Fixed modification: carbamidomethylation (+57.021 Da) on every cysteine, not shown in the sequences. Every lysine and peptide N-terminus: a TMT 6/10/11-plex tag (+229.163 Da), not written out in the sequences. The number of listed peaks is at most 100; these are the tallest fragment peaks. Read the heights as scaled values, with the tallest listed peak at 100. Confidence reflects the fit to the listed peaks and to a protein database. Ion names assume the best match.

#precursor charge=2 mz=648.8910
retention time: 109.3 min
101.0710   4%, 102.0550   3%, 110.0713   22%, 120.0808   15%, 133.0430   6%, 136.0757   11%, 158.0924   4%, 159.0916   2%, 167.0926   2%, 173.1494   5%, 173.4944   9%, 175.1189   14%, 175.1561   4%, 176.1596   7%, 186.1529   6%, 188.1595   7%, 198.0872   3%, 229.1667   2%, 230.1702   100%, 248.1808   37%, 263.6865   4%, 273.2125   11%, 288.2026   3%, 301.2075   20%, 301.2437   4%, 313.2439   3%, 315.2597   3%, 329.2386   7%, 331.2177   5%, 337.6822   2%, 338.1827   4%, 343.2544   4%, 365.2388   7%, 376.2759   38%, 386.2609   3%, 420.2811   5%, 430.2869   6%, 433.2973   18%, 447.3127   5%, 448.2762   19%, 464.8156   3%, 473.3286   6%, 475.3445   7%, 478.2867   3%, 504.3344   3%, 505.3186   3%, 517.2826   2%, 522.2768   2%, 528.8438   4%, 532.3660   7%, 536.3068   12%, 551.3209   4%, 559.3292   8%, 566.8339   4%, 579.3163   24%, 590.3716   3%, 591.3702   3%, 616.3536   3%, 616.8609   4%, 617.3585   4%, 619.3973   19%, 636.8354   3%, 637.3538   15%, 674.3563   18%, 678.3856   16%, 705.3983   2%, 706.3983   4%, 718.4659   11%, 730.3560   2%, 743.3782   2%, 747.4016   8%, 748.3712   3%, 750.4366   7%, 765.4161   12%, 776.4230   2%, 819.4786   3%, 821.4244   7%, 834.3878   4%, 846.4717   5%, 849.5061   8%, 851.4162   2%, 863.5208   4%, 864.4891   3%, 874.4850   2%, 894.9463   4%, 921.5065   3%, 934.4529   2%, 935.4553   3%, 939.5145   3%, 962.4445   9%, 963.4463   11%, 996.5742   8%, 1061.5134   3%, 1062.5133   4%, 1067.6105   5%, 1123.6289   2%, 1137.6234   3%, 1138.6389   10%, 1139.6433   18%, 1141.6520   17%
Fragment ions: 376.28 y1 | 433.30 y2 | 532.37 y3 | 619.40 y4 | 718.47 y5 | 849.51 y6 | 996.57 y7 | 301.21 b1 | 448.28 b2 | 579.32 b3 | 678.39 b4 | 765.42 b5 | 864.49 b6 | 921.51 b7 | 747.40 b5-H2O | 846.47 b6-H2O | 273.21 a1 | 420.28 a2 | 551.32 a3 | 120.08 imm(F) | 230.17 whole tag
Proposed sequence: AFMVSVGK, 0.99
Modified residues: only the fixed ones
Molecular formula: C54[13C]8H103N11[15N]2O14S
Theoretical neutral mass: 1295.7677 Da
Precursor mass error: -0.2 ppm
Matched intensity: 44%
Bonds covered: 7 of 7
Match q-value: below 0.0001
Residues the ladder does not order: none

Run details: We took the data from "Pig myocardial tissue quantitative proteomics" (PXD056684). In terms of species, the sample is from Sus scrofa domesticus. Experimental condition: strain: Large White; material: myocardial tissue. Proteolysis: trypsin. Fragmentation: HCD; instrument: Orbitrap Fusion.